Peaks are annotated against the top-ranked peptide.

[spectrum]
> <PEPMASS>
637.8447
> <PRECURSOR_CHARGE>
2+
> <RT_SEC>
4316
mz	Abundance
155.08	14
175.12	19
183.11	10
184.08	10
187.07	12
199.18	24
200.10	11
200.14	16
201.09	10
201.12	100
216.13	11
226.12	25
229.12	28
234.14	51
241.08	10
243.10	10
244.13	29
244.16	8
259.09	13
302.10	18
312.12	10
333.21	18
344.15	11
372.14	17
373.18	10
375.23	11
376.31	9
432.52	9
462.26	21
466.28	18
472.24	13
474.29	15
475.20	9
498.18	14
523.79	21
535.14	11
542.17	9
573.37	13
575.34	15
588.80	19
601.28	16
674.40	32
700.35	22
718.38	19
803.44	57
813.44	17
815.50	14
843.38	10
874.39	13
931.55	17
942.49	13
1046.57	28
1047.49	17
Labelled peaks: 234.14: y2 | 333.21: y3 | 462.26: y4 | 575.34: y5 | 674.40: y6 | 803.44: y7 | 931.55: y8 | 466.28: y8^2 | 1046.57: y9 | 523.79: y9^2 | 229.12: b2 | 344.15: b3 | 472.24: b4 | 601.28: b5 | 700.35: b6 | 813.44: b7 | 942.49: b8 | 216.13: y2-18 | 201.12: a2 | 244.13: internal DK
Best candidate: DIDKEVIEVSK, confident
Explained intensity: 55%
Bond coverage: 8 of 10
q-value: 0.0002
Organism: Aquifex aeolicus
Precursor neutral mass: 1273.675 Da

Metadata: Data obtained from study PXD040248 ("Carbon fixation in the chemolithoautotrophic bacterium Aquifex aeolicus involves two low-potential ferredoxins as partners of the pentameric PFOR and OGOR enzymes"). The sample was prepared from Aquifex aeolicus. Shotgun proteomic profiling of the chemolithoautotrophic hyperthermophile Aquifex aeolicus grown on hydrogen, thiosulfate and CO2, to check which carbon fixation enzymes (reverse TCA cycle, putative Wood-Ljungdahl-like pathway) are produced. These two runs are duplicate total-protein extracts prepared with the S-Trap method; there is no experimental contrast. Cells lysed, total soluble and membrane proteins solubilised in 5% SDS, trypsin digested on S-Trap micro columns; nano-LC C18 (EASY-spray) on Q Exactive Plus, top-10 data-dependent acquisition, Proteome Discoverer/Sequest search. Experimental condition: strain: VF5; material: cells; medium: SME mineral medium with thiosulfate under H2/CO2; time: late exponential phase; extract: total protein extract (5% SDS), S-Trap digestion. Digestion: trypsin. Tandem mass spectra were obtained by HCD.